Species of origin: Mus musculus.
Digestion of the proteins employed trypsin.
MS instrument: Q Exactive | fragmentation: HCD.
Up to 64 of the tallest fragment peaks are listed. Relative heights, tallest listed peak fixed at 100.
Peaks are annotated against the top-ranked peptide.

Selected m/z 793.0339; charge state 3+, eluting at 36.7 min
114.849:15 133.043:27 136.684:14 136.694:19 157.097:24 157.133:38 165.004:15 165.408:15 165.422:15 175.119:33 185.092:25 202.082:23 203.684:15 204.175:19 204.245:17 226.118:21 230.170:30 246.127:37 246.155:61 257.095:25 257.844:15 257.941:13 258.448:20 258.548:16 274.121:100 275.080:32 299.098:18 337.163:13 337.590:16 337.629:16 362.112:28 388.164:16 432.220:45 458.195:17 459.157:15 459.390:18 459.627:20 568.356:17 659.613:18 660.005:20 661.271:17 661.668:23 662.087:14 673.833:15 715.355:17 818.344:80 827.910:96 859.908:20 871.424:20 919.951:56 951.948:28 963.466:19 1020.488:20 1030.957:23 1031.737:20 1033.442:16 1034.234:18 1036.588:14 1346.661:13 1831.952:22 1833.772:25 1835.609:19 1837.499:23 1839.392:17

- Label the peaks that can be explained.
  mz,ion
175.119,y1
246.155,y2
432.220,y4
818.344,y7
1346.661,y10
673.833,y10^2+
859.908,y13^2+
951.948,y15^2+
274.121,b2
388.164,b3
827.910,y13-CH4SO^2+
919.951,y15-CH4SO^2+
246.127,a2
362.112,int(C[Carbamidomethyl]NS)
133.043,imm. C(cam)
230.170,tag ion

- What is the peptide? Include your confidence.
    LC[Carbamidomethyl]NSPSPQM[Oxidation]NGK[TMT6plex]PC[Carbamidomethyl]EGEAR (probable, 85%)
  LC[Carbamidomethyl]NSPSP[Oxidation]QMNGK[TMT6plex]PC[Carbamidomethyl]EGEAR (unlikely, 10%)

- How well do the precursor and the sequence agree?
  The calculated m/z is 793.0347, so the error is -1.0 ppm.

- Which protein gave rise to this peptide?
  Thrombospondin-1 (Thbs1, P35441), residues 461 to 479.